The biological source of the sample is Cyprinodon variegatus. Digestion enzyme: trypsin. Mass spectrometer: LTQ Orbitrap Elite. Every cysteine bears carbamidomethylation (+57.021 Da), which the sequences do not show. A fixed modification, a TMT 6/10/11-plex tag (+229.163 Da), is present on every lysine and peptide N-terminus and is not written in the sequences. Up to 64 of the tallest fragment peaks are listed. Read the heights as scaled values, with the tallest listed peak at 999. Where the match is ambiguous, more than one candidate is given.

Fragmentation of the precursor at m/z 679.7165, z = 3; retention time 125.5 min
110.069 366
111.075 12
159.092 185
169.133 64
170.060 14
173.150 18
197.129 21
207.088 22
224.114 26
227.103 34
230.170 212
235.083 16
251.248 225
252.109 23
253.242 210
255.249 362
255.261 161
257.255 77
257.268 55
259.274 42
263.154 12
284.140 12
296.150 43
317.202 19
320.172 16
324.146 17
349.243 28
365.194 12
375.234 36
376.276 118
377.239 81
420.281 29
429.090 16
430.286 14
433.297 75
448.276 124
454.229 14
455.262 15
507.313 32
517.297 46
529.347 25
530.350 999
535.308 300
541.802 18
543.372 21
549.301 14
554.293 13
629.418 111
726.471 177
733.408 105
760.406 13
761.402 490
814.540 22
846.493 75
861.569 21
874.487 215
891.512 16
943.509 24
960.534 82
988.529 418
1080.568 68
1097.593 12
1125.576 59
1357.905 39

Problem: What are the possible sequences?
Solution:
#1 FASPELNHWPVPGK (confidence 0.99)

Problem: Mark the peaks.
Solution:
* 110.069 = imm. H
* 159.092 = imm. W
* 169.133 = PV-CO internal
* 197.129 = PV internal
* 224.114 = NH-CO internal
* 227.103 = PE internal
* 230.170 = cleaved tag
* 252.109 = NH internal
* 284.140 = WP internal
* 296.150 = HW-CO internal
* 324.146 = HW internal
* 349.243 = a_1
* 365.194 = LNH internal
* 376.276 = y_1
* 377.239 = b_1
* 420.281 = a_2
* 433.297 = y_2
* 448.276 = b_2
* 454.229 = PELN internal
* 507.313 = a_3
* 517.297 = b_3-H2O
* 530.350 = y_3
* 535.308 = b_3
* 554.293 = b_8-H2O++
* 629.418 = y_4
* 726.471 = y_5
* 733.408 = a_5
* 761.402 = b_5
* 846.493 = a_6
* 874.487 = b_6
* 960.534 = a_7
* 988.529 = b_7

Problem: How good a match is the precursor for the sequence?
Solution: The computed m/z is 679.7156; the error is therefore +1.3 ppm.